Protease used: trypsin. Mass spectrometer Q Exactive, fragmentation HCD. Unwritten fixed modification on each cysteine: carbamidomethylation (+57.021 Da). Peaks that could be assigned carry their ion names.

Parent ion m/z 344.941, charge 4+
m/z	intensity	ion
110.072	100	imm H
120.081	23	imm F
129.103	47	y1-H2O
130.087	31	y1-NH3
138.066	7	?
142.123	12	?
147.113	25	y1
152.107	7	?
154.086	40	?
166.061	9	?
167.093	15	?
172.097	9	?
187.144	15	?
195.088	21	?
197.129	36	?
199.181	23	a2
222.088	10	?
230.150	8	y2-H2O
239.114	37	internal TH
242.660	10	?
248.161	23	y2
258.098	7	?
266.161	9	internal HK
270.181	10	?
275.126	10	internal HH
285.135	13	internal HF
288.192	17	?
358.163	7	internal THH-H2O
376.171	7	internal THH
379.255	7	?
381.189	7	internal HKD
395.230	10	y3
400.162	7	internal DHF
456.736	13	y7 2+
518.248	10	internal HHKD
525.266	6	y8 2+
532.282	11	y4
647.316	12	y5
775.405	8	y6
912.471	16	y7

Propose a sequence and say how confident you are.
1. LLTHHKDHFTK (99%)

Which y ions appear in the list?
y1, y2, y3, y4, y5, y6, y7 and y8.

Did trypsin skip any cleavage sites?
1 skipped, after K6.